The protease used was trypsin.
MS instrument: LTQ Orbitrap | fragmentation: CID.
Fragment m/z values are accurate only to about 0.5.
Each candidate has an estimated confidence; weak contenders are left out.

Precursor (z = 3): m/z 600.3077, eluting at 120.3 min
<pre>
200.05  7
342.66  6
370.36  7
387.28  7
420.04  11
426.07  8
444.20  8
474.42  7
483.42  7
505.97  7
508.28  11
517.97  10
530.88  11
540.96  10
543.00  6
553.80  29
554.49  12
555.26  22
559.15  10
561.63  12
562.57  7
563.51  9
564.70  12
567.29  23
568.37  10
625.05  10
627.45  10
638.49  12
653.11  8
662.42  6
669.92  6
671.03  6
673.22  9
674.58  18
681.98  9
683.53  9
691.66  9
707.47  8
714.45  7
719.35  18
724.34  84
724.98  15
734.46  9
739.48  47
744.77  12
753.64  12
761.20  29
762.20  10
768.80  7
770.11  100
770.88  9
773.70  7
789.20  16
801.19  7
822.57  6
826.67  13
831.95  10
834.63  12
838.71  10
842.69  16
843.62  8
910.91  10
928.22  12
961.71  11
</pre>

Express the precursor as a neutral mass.
1797.901 Da, where the mass equals 3 times (m/z − 1.00728).

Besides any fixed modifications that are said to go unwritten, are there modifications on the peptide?
Yes. The peptide carries the following: oxidation on M1.

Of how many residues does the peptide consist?
Its length is 16 residues.

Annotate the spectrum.
y14 2+ = 770.11; y6 = 739.48; y4 = 567.29; y10 2+ = 555.26; y13 2+ = 719.35; y15 2+ = 826.67; y5 = 638.49; b9 = 961.71; b10 2+ = 530.88; y7 2+ or y3 = 420.04; y4 isotope = 568.37; y7 = 838.71

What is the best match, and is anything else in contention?
M(+15.99)LTAEEKAAVTAFWSK, 99%

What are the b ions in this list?
b9 and b10.

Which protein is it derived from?
Hemoglobin beta (HBB, D4QBB3), residues 1 to 16.

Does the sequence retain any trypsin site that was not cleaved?
1 left uncut: after K7.